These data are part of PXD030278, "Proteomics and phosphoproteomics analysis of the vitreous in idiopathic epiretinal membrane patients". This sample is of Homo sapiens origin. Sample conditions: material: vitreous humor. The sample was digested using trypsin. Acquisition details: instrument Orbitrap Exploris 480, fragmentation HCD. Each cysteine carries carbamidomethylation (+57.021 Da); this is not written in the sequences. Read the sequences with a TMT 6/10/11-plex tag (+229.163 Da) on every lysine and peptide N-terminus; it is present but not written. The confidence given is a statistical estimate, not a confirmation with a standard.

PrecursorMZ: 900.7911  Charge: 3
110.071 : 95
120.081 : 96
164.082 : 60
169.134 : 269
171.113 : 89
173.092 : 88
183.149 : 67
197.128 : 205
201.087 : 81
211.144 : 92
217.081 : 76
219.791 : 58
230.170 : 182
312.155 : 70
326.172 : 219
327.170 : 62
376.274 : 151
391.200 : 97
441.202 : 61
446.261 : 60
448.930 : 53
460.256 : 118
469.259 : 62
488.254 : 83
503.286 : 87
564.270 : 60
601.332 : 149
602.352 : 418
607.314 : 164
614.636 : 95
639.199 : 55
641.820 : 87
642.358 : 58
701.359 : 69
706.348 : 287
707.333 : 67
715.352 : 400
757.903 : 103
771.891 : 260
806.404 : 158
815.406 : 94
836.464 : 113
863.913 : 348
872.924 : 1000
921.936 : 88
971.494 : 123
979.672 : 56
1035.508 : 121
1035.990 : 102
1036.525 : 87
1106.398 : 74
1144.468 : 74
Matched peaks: 872.924: b13^2+; 602.352: b3; 715.352: b10^2+; 863.913: b13-H2O^2+; 706.348: b10-H2O^2+; 169.134: internal VP-CO; 771.891: b11^2+; 326.172: internal PVE; 197.128: internal VP; 230.170: cleaved tag; 607.314: b8^2+; 806.404: b12-H2O^2+; 1035.508: b16^2+; 460.256: b6-H2O^2+; 836.464: b5; 120.081: imm F; 110.071: imm H; 815.406: b12^2+; 171.113: internal VA; 173.092: internal AE-CO; 641.820: b9-H2O^2+; 503.286: b2; 201.087: internal AE; 217.081: y2-H2O; 312.155: internal DPV; 469.259: b6^2+; 441.202: internal DPVE
Candidates, best first:
1. SWVPHTFESELSDPVELLVAES (prob. 90%)
PTMs: only the fixed ones | Calculated mass: 2699.3533 Da | Error: -0.7 ppm | Intensity explained: 72% | Cleavages seen: 10 of 21 | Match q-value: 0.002 | Protein match: Alpha-1B-glycoprotein (A1BG, P04217) | Location: 474-495 | Species: Homo sapiens | Residues the ladder does not order: S1-W2, P4-H5, F7-E8, S9-E10, P14-E16, L17-S22